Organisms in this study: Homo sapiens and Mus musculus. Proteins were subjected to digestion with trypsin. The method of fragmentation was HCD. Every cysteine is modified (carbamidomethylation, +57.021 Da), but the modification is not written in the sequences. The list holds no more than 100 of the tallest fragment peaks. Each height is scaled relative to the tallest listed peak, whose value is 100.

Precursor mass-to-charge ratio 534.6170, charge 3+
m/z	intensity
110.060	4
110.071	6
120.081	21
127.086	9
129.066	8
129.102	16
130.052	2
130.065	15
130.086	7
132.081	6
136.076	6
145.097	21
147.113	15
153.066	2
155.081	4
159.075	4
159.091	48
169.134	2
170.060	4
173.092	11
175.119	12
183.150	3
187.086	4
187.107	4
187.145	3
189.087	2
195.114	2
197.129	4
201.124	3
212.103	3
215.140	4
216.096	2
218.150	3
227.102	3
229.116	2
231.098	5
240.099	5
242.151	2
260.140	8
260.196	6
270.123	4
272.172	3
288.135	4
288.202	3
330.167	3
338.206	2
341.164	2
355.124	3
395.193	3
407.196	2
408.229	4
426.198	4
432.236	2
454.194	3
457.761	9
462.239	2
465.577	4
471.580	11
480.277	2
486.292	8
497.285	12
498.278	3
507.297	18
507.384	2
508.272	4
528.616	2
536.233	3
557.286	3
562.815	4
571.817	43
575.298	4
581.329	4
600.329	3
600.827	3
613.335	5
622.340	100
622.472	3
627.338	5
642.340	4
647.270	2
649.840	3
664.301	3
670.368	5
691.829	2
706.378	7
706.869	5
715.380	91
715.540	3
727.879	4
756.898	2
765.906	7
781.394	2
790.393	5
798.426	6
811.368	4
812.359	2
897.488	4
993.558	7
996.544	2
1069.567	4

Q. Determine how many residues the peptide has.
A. Residues: 13.

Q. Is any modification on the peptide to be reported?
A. Modifications to report: none.

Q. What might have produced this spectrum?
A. ATWTEVVQINRER (high, 99%)

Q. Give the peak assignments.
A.
175.119  y1
408.229  y6++
457.761  y7++
507.297  y8++
571.817  y9++
622.340  y10++
715.380  y11++
765.906  y12++
173.092  b2
649.840  b11++
670.368  y5-NH3
798.426  y6-NH3
897.488  y7-NH3
562.815  y9-H2O++
613.335  y10-H2O++
706.378  y11-H2O++
706.869  y11-NH3++
756.898  y12-H2O++
155.081  b2-H2O
341.164  b3-H2O
145.097  a2
528.616  parent-H2O+++
201.124  internal EV-CO
229.116  internal EV
231.098  internal TE
242.151  internal QI
260.140  internal TW-CO
270.123  internal TW-H2O
288.135  internal TW
330.167  internal TEV
159.091  imm W

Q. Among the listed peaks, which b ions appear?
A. b2 and b11.

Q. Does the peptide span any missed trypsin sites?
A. 1 found, after R11.